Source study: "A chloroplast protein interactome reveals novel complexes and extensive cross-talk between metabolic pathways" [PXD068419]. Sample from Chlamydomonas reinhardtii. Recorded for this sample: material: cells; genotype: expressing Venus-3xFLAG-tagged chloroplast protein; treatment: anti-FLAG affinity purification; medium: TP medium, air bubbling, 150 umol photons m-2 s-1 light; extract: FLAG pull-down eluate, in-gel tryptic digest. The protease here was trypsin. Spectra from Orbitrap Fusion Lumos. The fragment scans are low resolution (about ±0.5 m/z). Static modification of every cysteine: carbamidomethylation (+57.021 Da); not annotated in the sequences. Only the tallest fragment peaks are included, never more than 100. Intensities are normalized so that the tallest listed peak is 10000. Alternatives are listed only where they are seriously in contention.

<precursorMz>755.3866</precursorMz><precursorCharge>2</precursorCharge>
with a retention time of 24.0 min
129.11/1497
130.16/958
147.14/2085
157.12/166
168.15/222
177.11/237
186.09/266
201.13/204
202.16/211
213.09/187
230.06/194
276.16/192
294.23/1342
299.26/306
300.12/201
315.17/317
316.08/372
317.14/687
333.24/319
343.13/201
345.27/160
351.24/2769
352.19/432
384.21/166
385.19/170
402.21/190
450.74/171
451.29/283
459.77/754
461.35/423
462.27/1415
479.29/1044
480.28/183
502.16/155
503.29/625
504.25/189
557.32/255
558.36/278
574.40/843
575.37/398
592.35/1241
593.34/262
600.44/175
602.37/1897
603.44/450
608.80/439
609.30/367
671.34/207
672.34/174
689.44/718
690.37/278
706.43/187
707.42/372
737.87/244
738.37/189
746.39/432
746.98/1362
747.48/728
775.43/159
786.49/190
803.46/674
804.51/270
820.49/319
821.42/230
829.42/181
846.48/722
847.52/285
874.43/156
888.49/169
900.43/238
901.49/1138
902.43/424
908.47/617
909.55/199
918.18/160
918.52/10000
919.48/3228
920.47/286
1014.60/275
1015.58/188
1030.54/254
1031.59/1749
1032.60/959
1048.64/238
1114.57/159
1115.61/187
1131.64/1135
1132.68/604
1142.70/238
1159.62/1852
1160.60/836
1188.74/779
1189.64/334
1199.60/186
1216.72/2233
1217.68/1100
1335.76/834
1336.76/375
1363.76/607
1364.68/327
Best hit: RASSTVSNDIQGFK
Estimated confidence: 99%
Formula: C63H104N20O23 | Share of listed intensity explained: 71% | Bond coverage: 9 of 13 | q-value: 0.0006 | Protein match: Ribosomal protein S1 homologue (S1, Q70DX8) | Location: 296-309 | Species: Chlamydomonas reinhardtii
Fragment ions: 918.52: b9, 919.48: b9 M+1, 351.24: y3, 1216.72: b12, 147.14: y1, 602.37: b6, 1159.62: b11, 1031.59: b10, 129.11: a1 or y1-H2O, 462.27: y4-NH3, 294.23: y2, 592.35: y5, 901.49: b9-NH3, 1131.64: a11, 1217.68: b12 M+1, 479.29: y4, 1032.60: b10 M+1, 574.40: a6 or y5-H2O, 1160.60: b11 M+1, 1335.76: y13-H2O or a13, 503.29: b5, 908.47: y8, 1363.76: b13, 603.44: b6 M+1, 746.39: precursor-H2O^2+, 352.19: y3 M+1, 902.43: b9-NH3 M+1, 461.35: y4-H2O, 707.42: y6, 1364.68: b13 M+1, 333.24: y3-H2O, 315.17: b3, 1014.60: b10-NH3, 593.34: y5 M+1, 900.43: b9-H2O, 671.34: b7-H2O, 909.55: y8 M+1, 504.25: b5 M+1, 1015.58: b10-NH3 M+1, 480.28: y4 M+1, 385.19: b4-NH3